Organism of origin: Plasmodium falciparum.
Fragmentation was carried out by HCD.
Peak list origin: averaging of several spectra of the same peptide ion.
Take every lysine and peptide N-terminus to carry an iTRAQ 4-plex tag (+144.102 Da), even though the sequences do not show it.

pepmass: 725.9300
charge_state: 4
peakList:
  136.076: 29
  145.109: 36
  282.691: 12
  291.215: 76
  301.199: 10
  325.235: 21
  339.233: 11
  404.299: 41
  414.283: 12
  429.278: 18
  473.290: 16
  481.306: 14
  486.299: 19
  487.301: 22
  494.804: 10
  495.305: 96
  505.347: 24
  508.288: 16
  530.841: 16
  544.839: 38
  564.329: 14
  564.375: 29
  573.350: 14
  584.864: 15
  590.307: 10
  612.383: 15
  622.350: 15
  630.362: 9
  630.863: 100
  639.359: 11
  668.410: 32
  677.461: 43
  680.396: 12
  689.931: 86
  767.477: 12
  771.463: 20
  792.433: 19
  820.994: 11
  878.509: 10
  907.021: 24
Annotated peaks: 291.215: y1; 404.299: y2; 505.347: y3; 668.410: y4; 767.477: y5; 584.864: y7++; 689.931: y9++; 771.463: y10++; 820.994: y11++; 878.509: y12++; 907.021: y13++; 564.375: b2; 282.691: b2++; 677.461: b3; 339.233: b3++; 495.305: b6++; 544.839: b7++; 573.350: b8++; 630.863: b9++; 680.396: b10++; 429.278: b5-H2O++; 486.299: b6-H2O++; 622.350: b9-NH3++; 612.383: internal PLKE; 136.076: immonium Y; 145.109: whole tag
Assignment: FKIPTNVGDVYPLKEVYTLK
Assignment confidence: 0.99
Modified residues: only the fixed ones | Chemical formula: C127[13C]12H222N28[15N]4O34 | Theoretical neutral mass: 2899.6910 Da